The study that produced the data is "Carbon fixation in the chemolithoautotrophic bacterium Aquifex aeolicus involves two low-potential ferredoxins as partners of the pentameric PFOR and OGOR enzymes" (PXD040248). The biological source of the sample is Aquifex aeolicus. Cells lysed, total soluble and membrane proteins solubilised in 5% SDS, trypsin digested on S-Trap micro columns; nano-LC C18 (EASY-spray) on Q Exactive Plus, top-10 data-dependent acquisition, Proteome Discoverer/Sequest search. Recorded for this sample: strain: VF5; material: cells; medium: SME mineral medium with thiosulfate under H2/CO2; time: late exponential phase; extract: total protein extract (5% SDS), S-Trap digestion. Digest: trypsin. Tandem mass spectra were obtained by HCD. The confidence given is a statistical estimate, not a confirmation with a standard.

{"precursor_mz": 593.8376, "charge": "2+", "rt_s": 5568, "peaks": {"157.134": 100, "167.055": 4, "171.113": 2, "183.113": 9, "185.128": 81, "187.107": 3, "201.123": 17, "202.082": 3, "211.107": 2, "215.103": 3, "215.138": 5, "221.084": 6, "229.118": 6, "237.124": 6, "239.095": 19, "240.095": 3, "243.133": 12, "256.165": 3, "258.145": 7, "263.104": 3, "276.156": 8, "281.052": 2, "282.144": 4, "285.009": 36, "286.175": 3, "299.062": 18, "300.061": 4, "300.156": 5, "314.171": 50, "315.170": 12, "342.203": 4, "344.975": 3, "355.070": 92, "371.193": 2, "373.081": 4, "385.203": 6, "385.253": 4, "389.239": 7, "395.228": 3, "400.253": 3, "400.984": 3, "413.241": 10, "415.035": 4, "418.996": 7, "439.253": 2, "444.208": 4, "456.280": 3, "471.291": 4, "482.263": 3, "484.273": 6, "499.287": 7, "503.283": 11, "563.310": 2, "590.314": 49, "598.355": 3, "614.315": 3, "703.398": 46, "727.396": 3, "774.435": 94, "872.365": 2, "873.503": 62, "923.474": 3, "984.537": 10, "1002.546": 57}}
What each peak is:
m/z 157.13: a2
m/z 171.11: int VA
m/z 183.11: int LS-H2O
m/z 185.13: b2
m/z 201.12: int LS
m/z 202.08: int SN
m/z 211.11: int EV-H2O
m/z 215.14: int LE-CO
m/z 229.12: int EV
m/z 243.13: int LE
m/z 258.15: y2-H2O
m/z 276.16: y2
m/z 282.14: int EVA-H2O
m/z 286.18: a3
m/z 300.16: int EVA
m/z 314.17: b3
m/z 342.20: int LEV
m/z 389.24: y3
m/z 395.23: b4-H2O
m/z 413.24: b4
m/z 444.21: int SNIE
m/z 456.28: a5
m/z 484.27: b5
m/z 503.28: y4
m/z 590.31: y5
m/z 703.40: y6
m/z 774.44: y7
m/z 873.50: y8
m/z 984.54: y9-H2O
m/z 1002.55: y9
Matches: {"ALEVALSNIEK": "confident, 99%"}
Organism: Aquifex aeolicus
Residues the ladder does not order: A1-L2, E10-K11